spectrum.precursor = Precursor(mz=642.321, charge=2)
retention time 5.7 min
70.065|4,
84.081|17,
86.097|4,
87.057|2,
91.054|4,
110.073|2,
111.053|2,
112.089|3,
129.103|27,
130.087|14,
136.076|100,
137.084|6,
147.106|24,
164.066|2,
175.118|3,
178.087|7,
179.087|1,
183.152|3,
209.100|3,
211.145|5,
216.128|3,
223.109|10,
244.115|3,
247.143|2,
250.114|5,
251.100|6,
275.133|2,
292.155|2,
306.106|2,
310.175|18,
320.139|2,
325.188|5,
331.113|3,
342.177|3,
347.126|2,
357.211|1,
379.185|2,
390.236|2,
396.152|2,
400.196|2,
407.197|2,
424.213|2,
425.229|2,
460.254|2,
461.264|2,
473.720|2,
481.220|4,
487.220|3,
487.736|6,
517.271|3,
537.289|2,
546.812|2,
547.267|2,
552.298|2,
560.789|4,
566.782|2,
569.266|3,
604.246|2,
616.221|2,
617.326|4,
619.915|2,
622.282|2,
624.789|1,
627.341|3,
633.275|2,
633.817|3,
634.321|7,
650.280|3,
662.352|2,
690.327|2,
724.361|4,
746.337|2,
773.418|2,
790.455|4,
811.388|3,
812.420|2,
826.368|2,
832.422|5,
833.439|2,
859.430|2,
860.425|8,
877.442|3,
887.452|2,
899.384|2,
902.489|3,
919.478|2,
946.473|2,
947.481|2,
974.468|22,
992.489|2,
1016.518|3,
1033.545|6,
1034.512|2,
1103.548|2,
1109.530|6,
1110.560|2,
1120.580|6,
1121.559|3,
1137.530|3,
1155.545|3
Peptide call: YSNERPLNYK
ID confidence: very strong, 99%
Lower-ranked matches: none
Modified residues: none | Elemental formula: C57H86N16O18 | Monoisotopic mass: 1282.6306 Da | Explained intensity: 68% | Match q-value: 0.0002 | From protein: Multiple inositol polyphosphate phosphatase 1 (100578307, A0A7M7G9X0) | Precursor neutral mass: 1282.627 Da | Specificity: one end was not made by the enzyme
Peak assignments: imm. P = 70.065, imm. K-NH3 = 84.081, imm. L/I = 86.097, imm. N = 87.057, imm. R-NH3 = 112.089, y1-H2O = 129.103, y1-NH3 = 130.087, imm. Y = 136.076, int PL-CO = 183.152, int PL = 211.145, a2 = 223.109, b2 = 251.100, y2 = 310.175, int PLN = 325.188, b3-H2O = 347.126, int NER = 400.196, y3-NH3 = 407.197, y3 = 424.213, y7(2+) = 460.254, int SNER = 487.220, b8(2+) = 487.736, y8(2+) = 517.271, y4 = 537.289, y9(2+) = 560.789, b9(2+) = 569.266, y5-NH3 = 617.326, b5-NH3 = 633.275, precursor-NH3(2+) = 633.817, b5 = 650.280, y6-NH3 = 773.418, y6 = 790.455, a7 = 832.422, a7 iso1 = 833.439, b7 = 860.425, y7-NH3 = 902.489, y7 = 919.478, a8 = 946.473, a8 iso1 = 947.481, b8 = 974.468, y8-NH3 = 1016.518, y8 = 1033.545, y9-NH3 = 1103.548, a9 = 1109.530, y9 = 1120.580, b9 = 1137.530

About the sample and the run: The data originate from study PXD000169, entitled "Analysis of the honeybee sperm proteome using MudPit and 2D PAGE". Organism of origin: Apis mellifera. Conditions of this sample: material: sperm; time: adult male, 2-3 weeks after emergence; method: MudPIT, strong cation exchange then C18, Agilent QTOF. The peptides come from proteins digested with trypsin.